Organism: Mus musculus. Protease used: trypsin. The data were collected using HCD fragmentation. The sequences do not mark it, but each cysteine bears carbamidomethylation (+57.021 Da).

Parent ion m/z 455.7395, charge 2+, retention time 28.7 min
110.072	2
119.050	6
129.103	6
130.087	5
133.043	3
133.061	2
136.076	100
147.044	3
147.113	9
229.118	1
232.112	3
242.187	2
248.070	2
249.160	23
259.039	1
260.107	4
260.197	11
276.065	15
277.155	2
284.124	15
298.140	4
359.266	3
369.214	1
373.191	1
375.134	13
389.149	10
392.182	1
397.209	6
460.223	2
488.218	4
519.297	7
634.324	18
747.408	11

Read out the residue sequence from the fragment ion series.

The precursor at m/z 455.7395 with charge 2+ has a neutral mass of 909.464 Da.

y series | from C-terminus | start H2O + H+ (19.018):
y1 147.113: +128.095 = K
y2 260.197: +113.084 = L/I
y3 359.266: +99.069 = V
y4 519.297: +160.031 = C(+57.02)
y5 634.324: +115.027 = D
y6 747.408: +113.084 = L/I
Last y -> MH+ (whole peptide): 163.06 = Y

Series: b; read from: N-terminus; start: a proton (1.007):
b2 277.155: +276.148 = perhaps L/I + Y (order unknown)
b3 392.182: +115.027 = D

It matches YLDCVIK, which is 909.463 Da by calculation. The steps do not tell L from I, so the letters chosen there are not shown by the ladders.

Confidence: 0.99
Peak assignments:
- 129.103: y1-18
- 130.087: y1-17
- 133.043: Imm-C(cam)
- 136.076: Imm-Y
- 147.113: y1
- 229.118: int(LD)
- 232.112: int(CV-28)
- 242.187: y2-18
- 248.070: int(DC-28)
- 249.160: a2
- 260.107: int(CV)
- 260.197: y2
- 276.065: int(DC)
- 277.155: b2
- 359.266: y3
- 373.191: int(CVI)
- 375.134: int(DCV)
- 389.149: int(LDC)
- 392.182: b3
- 488.218: int(LDCV)
- 519.297: y4
- 634.324: y5
- 747.408: y6